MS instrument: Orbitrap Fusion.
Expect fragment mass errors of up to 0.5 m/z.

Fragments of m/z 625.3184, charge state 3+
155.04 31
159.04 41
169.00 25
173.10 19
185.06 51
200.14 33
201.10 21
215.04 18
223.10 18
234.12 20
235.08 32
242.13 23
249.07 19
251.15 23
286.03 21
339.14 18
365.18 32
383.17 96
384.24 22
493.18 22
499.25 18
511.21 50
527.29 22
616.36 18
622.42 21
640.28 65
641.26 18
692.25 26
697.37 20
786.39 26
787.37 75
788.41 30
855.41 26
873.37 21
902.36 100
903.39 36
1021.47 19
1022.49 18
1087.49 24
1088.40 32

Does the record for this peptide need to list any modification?
Yes, modified as follows: a heavy SILAC label on K1 and a heavy SILAC label on R17.

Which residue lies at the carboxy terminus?
Residue: arginine (R).

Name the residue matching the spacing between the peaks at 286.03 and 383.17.
The step is 97.14; proline (P) has residue mass 97.05 and matches it.

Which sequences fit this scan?
1) K[Label:13C(6)15N(2)]YGGISTASVDFEQPTR[Label:13C(6)15N(4)] (confidence 99%)

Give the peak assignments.
185.06 y1+ | 286.03 y2+ | 383.17 y3+ | 511.21 y4+ | 640.28 y5+ | 787.37 y6+ | 902.36 y7+ | 1088.40 y9+ | 527.29 b5+ | 786.39 b8+ | 873.37 b9+ | 1087.49 b11+ | 365.18 y3-H2O+ | 493.18 y4-H2O+ | 339.14 b3-H2O+ | 697.37 b7-H2O+ | 855.41 b9-H2O+ | 499.25 a5+ | 384.24 y3+ iso1 | 641.26 y5+ iso1 | 788.41 y6+ iso1 | 903.39 y7+ iso1

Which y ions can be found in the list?
y1, y2, y3, y4, y5, y6, y7 and y9.

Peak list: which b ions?
b5, b8, b9 and b11.

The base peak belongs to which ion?
Ion y7+ is the peak at m/z 902.36: the last 7 residues (DFEQPTR), charge 1+.

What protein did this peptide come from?
RNA-binding protein 10 (RBM10, P98175), residues 837 to 853.